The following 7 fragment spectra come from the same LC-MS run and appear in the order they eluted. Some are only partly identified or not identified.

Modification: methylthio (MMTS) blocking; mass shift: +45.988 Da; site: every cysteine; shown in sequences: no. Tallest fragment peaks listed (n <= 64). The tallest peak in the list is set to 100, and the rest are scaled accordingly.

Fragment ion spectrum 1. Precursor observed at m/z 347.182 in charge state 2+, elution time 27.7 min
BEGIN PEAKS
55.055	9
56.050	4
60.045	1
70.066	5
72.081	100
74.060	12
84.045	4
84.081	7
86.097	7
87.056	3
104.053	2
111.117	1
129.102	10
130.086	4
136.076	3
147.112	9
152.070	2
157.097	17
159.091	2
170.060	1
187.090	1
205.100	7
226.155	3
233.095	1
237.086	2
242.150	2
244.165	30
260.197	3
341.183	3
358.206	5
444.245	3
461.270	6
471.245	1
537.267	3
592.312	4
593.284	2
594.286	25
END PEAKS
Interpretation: no confident match
Observed mass: 692.349 Da

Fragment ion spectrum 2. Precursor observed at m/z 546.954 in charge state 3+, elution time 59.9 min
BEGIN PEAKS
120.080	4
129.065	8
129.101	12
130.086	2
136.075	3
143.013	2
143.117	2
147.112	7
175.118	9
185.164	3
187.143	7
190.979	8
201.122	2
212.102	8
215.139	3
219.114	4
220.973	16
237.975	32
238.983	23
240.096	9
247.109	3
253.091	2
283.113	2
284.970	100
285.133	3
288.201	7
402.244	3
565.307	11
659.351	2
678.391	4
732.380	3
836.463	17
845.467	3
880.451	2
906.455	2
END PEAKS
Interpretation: unidentified
Observed mass: 1637.840 Da

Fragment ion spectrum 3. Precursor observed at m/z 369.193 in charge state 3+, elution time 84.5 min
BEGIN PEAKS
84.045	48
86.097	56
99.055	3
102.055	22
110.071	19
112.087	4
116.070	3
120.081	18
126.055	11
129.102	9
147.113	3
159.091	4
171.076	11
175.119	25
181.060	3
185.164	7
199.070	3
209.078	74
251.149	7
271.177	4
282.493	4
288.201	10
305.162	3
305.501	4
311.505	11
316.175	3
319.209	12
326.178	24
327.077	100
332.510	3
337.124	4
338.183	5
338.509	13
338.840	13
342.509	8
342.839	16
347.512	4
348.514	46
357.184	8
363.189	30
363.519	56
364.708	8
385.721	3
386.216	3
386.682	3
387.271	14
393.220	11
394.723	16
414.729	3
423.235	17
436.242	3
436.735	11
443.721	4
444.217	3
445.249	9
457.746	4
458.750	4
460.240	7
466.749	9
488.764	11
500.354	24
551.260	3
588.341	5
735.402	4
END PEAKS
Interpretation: unknown
Observed mass: 1104.557 Da

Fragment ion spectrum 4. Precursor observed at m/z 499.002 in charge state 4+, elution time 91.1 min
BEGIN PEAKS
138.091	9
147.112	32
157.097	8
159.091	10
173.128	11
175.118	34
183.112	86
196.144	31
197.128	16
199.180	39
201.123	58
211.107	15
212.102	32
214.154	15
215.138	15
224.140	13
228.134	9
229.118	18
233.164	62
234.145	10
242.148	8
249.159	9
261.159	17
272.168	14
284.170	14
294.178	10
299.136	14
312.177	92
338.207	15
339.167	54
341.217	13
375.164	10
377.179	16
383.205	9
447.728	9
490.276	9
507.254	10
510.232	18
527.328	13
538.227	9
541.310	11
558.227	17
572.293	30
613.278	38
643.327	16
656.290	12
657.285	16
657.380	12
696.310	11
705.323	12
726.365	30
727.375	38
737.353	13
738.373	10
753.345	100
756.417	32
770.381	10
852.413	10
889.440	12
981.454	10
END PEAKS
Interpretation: none found
Observed mass: 1991.979 Da

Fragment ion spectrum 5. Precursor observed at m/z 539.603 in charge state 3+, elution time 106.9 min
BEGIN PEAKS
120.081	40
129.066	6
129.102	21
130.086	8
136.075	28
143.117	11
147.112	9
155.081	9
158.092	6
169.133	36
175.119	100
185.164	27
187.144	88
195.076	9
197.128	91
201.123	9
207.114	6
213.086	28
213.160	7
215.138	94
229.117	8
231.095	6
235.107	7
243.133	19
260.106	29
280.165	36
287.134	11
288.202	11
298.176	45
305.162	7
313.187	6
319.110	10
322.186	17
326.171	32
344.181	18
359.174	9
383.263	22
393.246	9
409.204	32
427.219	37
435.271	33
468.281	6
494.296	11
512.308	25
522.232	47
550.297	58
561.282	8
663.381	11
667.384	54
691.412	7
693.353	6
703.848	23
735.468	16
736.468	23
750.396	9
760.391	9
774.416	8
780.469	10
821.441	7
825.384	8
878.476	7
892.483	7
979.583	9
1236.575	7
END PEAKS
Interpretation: ELDEHTTQIDLFR
Confidence: 0.95
Runners-up: n/a
Mods: none; Observed mass: 1615.787 Da; Residues whose order the peaks leave open: E1-L2, D3-T6, T7-Q8
Fragment annotation:
- imm. F, 120.081
- y1-NH3, 158.092
- y1, 175.119
- a2, 215.138
- b2, 243.133
- y2-NH3, 305.162
- y2, 322.186
- y3, 435.271
- y4, 550.297
- y5, 663.381
- y6-NH3, 774.416
- y7, 892.483

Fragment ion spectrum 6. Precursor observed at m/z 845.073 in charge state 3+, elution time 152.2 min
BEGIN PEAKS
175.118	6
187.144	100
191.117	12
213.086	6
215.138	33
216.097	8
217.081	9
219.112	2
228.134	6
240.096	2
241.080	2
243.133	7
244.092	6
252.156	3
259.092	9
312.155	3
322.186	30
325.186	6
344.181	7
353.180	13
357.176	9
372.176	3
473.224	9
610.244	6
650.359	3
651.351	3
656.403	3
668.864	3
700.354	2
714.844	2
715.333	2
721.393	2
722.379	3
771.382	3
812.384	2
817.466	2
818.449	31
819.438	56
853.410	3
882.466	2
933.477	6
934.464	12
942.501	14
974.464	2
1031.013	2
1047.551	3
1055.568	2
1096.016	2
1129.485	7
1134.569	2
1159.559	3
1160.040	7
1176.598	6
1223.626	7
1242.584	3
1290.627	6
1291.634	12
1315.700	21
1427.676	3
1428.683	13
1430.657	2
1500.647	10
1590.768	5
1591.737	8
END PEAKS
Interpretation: unidentified
Observed mass: 2532.197 Da

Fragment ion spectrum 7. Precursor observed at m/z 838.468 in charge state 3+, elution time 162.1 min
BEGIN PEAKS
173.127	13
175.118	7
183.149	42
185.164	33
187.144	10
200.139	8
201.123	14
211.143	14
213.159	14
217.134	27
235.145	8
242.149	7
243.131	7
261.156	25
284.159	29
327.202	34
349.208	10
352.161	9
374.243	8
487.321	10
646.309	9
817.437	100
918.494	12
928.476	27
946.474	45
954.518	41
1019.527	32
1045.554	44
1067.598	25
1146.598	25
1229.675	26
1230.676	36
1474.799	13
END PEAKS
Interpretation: unknown
Observed mass: 2512.382 Da

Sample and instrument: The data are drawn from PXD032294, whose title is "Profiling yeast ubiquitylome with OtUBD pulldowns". Sample organism: Saccharomyces cerevisiae. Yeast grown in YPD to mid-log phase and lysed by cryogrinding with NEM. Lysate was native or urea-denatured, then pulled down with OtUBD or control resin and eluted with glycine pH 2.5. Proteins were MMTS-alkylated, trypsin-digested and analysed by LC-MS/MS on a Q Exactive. The sample: material: whole cell lysate, affinity pulldown eluate; medium: YPD; time: mid-exponential phase. Protease used: trypsin. What were the spectra measured on? Q Exactive.